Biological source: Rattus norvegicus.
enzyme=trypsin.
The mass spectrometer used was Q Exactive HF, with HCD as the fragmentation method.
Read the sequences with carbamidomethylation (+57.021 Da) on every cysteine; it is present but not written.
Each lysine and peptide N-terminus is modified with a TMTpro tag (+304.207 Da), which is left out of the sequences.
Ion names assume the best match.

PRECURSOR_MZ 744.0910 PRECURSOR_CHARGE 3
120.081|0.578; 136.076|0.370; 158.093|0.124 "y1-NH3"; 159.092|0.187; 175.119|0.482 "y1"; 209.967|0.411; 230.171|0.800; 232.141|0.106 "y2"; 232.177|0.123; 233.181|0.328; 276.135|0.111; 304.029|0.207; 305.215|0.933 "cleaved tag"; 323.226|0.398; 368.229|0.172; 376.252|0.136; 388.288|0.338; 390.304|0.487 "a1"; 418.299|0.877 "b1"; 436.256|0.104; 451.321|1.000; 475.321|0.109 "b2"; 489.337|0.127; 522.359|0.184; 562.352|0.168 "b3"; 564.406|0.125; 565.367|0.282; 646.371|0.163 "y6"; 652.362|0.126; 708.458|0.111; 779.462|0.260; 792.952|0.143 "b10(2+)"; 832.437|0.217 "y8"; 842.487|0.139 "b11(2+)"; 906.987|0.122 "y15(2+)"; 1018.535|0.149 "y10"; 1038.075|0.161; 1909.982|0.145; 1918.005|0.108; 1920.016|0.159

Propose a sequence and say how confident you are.
IGSSMKSVGEVMAIGR (firm)

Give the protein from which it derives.
Carbamoyl-phosphate synthase [ammonia], mitochondrial (Cps1, P07756), residues 788 to 803.

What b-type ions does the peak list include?
b1, b2, b3, b10 and b11.

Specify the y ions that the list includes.
y1, y2, y6, y8, y10 and y15.

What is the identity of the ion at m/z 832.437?
m/z 832.437 is y8: the last 8 residues (GEVMAIGR), charge 1+.